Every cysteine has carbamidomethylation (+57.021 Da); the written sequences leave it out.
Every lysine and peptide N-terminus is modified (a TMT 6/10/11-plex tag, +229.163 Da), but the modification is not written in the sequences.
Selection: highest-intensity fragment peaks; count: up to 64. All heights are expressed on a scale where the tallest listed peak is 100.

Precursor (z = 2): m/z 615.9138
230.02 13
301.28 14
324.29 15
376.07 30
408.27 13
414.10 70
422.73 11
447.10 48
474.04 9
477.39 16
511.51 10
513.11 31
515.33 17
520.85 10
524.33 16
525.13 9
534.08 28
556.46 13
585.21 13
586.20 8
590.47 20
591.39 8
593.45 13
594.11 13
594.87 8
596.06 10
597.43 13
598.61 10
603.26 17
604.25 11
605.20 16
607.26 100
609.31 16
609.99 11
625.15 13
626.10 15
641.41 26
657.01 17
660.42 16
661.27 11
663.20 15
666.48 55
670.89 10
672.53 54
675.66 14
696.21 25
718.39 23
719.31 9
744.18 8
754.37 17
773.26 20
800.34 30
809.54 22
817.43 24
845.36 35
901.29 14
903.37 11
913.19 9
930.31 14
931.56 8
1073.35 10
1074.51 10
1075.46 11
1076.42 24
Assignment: ALVQLTK
Confidence in the match: very strong, 99%
Other candidates: nothing close
Calculated monoisotopic mass: 1229.8113 Da | Mass error: +1.4 ppm | Matched intensity: 23% | Species: Mus musculus | Measured neutral mass: 1229.813 Da | Residues whose order the peaks leave open: none
Interpreted peaks: 376.07 y1, 477.39 y2, 590.47 y3, 718.39 y4, 817.43 y5, 301.28 b1, 414.10 b2, 513.11 b3, 641.41 b4, 754.37 b5, 591.39 y3 M+1, 719.31 y4 M+1

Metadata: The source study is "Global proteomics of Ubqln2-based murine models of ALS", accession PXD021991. Organisms in this study: Homo sapiens and Mus musculus. Sample details: material: hippocampus; tmt channels: Ubqln2 knockout and wild type littermates mixed; method: TMT10-plex SPS-MS3, Orbitrap Fusion; fraction: 9. The peptides result from digestion with trypsin. The method of fragmentation was CID. MS2 resolution: low (0.5 m/z tolerance).